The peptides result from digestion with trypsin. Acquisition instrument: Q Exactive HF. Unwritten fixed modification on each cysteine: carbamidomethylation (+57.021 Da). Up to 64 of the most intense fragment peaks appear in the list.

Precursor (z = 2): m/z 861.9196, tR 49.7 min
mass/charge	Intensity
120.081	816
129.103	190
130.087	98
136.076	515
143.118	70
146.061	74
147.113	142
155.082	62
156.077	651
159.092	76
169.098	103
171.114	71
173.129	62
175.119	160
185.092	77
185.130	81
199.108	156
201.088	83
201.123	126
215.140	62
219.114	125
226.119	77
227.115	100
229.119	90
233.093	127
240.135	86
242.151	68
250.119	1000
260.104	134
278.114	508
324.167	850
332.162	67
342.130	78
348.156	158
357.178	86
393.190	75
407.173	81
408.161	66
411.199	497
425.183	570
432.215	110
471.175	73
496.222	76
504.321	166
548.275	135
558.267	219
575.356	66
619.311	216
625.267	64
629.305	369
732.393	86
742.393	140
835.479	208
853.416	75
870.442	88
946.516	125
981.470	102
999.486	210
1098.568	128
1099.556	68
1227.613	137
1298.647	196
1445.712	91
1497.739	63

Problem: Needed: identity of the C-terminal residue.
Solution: Residue: histidine (H).

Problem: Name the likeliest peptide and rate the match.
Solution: NYFAEVEQIAFSPAH
ID confidence: 99%

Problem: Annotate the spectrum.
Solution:
120.08,immonium F
136.08,immonium Y
156.08,y(1)
169.10,int(PA)
185.09,int(SP)
185.13,int(IA)
201.09,int(AE)
201.12,int(EV-28)
219.11,int(FA)
227.12,y(2)
229.12,int(EV)
242.15,int(QI)
250.12,a(2)
260.10,b(2)-18
278.11,b(2)
324.17,y(3)
332.16,int(FSP)
348.16,int(FAE)
357.18,int(VEQ)
393.19,y(4)-18
407.17,b(3)-18
408.16,b(3)-17
411.20,y(4)
425.18,b(3)
496.22,b(4)
558.27,y(5)
625.27,b(5)
629.31,y(6)
742.39,y(7)
853.42,y(8)-17
870.44,y(8)
981.47,y(9)-18
999.49,y(9)
1098.57,y(10)
1227.61,y(11)
1298.65,y(12)
1445.71,y(13)

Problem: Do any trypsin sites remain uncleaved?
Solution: The peptide contains none.

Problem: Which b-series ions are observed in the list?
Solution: b2, b3, b4 and b5.